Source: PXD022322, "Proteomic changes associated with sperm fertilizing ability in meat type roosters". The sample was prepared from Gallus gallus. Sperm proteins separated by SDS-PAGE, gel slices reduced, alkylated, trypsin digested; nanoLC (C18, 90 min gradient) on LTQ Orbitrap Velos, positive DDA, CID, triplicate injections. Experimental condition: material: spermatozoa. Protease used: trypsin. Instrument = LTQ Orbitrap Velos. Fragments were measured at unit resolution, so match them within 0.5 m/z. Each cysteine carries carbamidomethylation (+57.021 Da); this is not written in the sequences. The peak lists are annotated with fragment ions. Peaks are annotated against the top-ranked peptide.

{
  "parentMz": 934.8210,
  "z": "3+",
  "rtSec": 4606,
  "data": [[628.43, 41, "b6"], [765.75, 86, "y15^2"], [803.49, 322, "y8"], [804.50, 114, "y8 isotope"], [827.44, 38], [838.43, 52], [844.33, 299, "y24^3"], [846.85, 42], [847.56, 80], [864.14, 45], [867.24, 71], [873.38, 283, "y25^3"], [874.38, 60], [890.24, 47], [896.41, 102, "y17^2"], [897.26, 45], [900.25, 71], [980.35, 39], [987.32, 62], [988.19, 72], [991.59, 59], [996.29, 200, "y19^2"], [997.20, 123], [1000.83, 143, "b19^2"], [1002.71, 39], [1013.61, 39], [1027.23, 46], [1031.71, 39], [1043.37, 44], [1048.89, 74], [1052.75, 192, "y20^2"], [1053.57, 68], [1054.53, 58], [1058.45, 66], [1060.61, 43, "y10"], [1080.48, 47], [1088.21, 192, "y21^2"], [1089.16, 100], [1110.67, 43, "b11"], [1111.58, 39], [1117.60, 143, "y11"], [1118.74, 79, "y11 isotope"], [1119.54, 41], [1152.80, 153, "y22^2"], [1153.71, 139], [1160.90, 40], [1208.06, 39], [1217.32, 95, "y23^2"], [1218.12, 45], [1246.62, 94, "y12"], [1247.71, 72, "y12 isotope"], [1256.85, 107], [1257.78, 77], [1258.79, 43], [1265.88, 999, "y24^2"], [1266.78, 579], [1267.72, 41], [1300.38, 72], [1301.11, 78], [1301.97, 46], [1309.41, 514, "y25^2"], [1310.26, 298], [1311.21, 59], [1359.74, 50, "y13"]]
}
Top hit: GKSPEEALQAVYGLIEGKEPSNVGTTK (confidence 99%)
PTMs: none
Monoisotopic mass: 2801.4447 Da
Share of listed intensity explained: 57%
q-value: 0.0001
Protein match: Tubulin polymerization promoting protein family member 2 (TPPP2, A0A8V0YA00)
Protein positions: 83-109
Species: Gallus gallus
Stretches of unproven order: G1-K2, Q9-A10, G13-L14, K18-E19, P20-K27